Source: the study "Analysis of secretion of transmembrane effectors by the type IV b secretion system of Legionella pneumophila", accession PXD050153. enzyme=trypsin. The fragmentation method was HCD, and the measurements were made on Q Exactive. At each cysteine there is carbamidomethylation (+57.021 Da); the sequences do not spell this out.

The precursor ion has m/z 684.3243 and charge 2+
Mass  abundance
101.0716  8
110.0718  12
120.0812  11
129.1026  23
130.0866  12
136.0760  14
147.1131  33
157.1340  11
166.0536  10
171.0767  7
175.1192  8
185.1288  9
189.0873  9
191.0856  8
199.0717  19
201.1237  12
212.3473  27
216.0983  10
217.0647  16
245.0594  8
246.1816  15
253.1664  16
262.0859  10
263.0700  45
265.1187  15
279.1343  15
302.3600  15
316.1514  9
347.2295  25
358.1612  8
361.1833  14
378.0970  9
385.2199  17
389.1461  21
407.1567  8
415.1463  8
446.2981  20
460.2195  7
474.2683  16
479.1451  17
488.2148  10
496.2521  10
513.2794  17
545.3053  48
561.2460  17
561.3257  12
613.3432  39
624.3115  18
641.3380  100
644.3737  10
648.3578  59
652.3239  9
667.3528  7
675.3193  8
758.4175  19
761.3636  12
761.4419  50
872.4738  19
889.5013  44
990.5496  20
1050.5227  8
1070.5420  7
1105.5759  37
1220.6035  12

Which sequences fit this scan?
M[Oxidation]DDTQLSDVTVK
Certainty: almost certain
Lower-ranked matches: -

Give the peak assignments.
101.0716 -> imm Q, 129.1026 -> y1-H2O+, 130.0866 -> y1-NH3+, 147.1131 -> y1+, 199.0717 -> b2-CH4SO+, 245.0594 -> b2-H2O+, 246.1816 -> y2+, 263.0700 -> b2+, 316.1514 -> LSD internal, 347.2295 -> y3+, 378.0970 -> b3+, 415.1463 -> b4-CH4SO+, 446.2981 -> y4+, 479.1451 -> b4+, 561.3257 -> y5+, 648.3578 -> y6+, 652.3239 -> precursor-CH4SO++, 675.3193 -> precursor-H2O++, 761.4419 -> y7+, 872.4738 -> y8-NH3+, 889.5013 -> y8+, 990.5496 -> y9+, 1105.5759 -> y10+, 1220.6035 -> y11+